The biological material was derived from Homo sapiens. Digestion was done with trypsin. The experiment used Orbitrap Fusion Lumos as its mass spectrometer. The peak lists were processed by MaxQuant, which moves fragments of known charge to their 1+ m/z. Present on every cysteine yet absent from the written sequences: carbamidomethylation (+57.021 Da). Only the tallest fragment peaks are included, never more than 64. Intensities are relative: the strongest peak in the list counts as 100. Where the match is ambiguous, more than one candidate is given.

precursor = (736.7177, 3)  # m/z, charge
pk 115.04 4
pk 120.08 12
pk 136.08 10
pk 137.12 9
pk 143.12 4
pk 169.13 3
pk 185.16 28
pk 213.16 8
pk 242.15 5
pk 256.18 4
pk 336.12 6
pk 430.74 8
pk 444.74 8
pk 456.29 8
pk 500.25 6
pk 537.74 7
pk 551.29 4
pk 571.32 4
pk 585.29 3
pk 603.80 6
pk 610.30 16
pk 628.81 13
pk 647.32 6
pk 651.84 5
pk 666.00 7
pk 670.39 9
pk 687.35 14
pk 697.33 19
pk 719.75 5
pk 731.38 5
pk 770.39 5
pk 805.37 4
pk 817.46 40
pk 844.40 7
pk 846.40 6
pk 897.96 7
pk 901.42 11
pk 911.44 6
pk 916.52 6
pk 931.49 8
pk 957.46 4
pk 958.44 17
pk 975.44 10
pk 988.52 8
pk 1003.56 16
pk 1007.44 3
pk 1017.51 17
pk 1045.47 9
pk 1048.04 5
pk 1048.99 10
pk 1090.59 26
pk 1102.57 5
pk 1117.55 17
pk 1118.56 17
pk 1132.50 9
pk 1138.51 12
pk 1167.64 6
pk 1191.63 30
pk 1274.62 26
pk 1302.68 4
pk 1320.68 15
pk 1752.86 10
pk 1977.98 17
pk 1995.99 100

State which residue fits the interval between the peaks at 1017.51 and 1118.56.
Observed 101.05, residue mass 101.05, matched to threonine (T).

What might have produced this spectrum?
LVSNHSLHETSSVFVDSLTK[Label:13C(6)15N(2)] [very strong]

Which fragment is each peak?
120.08 immonium F, 137.12 y1-H2O, 185.16 a2, 213.16 b2, 256.18 y2, 444.74 b8++, 456.29 y4, 500.25 b9-H2O++, 551.29 b5, 571.32 y5, 651.84 y12-H2O++, 666.00 y18+++, 670.39 y6, 687.35 b13-H2O++, 817.46 y7, 897.96 y16++, 911.44 b17-H2O++, 916.52 y8, 1003.56 y9, 1017.51 b9, 1048.04 y19++, 1090.59 y10, 1118.56 b10, 1191.63 y11, 1274.62 b12-H2O, 1302.68 y12-H2O, 1320.68 y12, 1752.86 b16, 1977.98 y18-H2O, 1995.99 y18